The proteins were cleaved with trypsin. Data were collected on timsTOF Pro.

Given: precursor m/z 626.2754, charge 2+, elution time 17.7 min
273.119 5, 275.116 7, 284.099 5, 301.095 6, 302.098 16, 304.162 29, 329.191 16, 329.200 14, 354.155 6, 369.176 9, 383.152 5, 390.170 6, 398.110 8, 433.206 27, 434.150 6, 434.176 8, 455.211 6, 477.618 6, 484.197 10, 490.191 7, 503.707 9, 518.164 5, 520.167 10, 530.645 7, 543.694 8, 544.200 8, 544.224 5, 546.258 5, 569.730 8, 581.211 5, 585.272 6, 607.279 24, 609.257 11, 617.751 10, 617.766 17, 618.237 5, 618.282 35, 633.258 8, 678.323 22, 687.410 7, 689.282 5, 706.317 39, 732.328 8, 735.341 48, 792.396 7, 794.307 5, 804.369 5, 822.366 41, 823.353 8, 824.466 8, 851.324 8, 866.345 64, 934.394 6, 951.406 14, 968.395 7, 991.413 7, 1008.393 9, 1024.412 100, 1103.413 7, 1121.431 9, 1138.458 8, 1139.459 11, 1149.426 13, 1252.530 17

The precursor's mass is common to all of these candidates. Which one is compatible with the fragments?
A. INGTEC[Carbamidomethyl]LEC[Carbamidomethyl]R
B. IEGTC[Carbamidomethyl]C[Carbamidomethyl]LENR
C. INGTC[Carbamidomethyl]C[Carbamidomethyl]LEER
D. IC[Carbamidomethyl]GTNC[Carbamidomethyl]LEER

The answer is C, INGTC[Carbamidomethyl]C[Carbamidomethyl]LEER.

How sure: 99%
Fragment ions: y8 1024.412, y6 866.345, y5 706.317, y2 304.162, y3 433.206, precursor-NH3 2+ 617.766, y7 2+ 484.197, y9-NH3 1121.431, b4-NH3 369.176, y8-H2O 2+ 503.707, y9 2+ 569.730, y9 1138.458, internal C[Carbamidomethyl]C[Carbamidomethyl]L 434.150, y5-NH3 689.282, internal NGT 273.119
Another precursor seems to contribute: DGEESGAYDGPR [z=2] - b3 302.098, y3 329.191, y5 607.279, y6 678.323, y7 735.341, y8 822.366, y9 951.406